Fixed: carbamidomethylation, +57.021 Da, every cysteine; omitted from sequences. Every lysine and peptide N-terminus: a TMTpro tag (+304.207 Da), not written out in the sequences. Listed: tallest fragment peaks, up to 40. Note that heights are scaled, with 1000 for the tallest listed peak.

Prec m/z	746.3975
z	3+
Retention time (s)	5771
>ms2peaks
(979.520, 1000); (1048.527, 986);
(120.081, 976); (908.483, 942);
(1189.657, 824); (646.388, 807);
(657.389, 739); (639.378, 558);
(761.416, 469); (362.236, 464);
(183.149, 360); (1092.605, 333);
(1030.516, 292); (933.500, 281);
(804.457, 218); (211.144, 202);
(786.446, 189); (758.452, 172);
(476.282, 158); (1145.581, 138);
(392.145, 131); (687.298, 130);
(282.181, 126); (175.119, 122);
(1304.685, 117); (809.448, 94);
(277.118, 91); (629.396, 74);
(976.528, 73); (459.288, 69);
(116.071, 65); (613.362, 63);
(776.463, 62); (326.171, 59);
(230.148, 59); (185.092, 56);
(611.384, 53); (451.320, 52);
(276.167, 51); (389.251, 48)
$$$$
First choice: GPPTFEDPLAFDGLSLTR (secure)
Mods: only the fixed ones | Monoisotopic mass: 2236.1700 Da | Precursor mass error: +0.3 ppm | Matched intensity: 94% | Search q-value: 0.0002 | Precursor neutral mass: 2236.171 Da
Fragment annotation: y9 979.520, b7 1048.527, Imm-F 120.081, y8 908.483, y11 1189.657, y6 646.388, b4 657.389, b4-18 639.378, y7 761.416, b1 362.236, int PL-28 183.149, y10 1092.605, b7-18 1030.516, b6 933.500, b5 804.457, int PL 211.144, b5-18 786.446, y4 476.282, b8 1145.581, int FED 392.145, int PPTFED 687.298, int PLA 282.181, y1 175.119, y12 1304.685, int FE 277.118, a4 629.396, b2 459.288, a5 776.463, int DPL 326.171, y2 276.167, y3 389.251

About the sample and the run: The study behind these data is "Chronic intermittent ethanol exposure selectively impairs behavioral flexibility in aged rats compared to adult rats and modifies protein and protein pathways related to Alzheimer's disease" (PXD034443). Source species: Rattus norvegicus. Sample details: material: hippocampus; time: aged (70 weeks old at start); tmt mix: ethanol gavage and water gavage rats; fraction: 24. For digestion, trypsin was used. The instrument in this experiment was Q Exactive HF.